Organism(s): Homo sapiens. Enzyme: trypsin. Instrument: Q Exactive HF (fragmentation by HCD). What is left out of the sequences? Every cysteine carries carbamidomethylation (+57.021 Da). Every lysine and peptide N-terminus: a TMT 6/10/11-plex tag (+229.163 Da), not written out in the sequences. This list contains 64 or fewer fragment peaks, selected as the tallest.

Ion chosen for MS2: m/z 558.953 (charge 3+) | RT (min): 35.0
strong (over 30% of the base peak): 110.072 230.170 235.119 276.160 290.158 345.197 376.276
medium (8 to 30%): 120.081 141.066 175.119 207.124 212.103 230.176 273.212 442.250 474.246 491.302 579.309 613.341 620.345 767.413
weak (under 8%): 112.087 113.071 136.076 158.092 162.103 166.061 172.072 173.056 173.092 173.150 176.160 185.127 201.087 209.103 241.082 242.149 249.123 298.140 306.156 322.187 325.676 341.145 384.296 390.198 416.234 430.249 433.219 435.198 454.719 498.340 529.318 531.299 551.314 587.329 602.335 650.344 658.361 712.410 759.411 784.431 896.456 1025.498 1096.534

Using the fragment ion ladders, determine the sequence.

The neutral mass calculated from the precursor m/z 558.953 and charge 3+ is 1673.837 Da.

For the y series, read from the C-terminus and start from water plus a proton (19.018):
y1 376.276: +357.258 = K(+229.16)
y2 491.302: +115.026 = D
y3 620.345: +129.043 = E
y4 767.413: +147.068 = F
y5 896.456: +129.043 = E
y6 1025.498: +129.042 = E
y7 1096.534: +71.036 = A
Last y -> MH+ (whole peptide): 578.31 = a gap, perhaps W + Y, after taking off the terminal +229.16

From the N-terminus, the b series, with one proton (1.007) as its origin:
b1 345.197: +344.190 = D with the terminal +229.16
b2 442.250: +97.053 = P
b3 579.309: +137.059 = H
b4 650.344: +71.035 = A

It matches DPHAEEFEDK, which is 1673.830 Da by calculation.

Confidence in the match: 0.99
Interpreted peaks: 110.072: imm. H, 120.081: imm. F, 173.092: internal AE-CO, 201.087: internal AE, 207.124: internal PH-CO, 209.103: internal HA, 230.170: intact tag, 235.119: internal PH, 290.158: b3++, 306.156: internal PHA, 325.676: b4++, 345.197: b1, 376.276: y1, 390.198: b5++, 435.198: internal PHAE, 442.250: b2, 454.719: b6++, 491.302: y2, 551.314: a3, 579.309: b3, 602.335: y3-H2O, 620.345: y3, 650.344: b4, 767.413: y4, 896.456: y5, 1025.498: y6, 1096.534: y7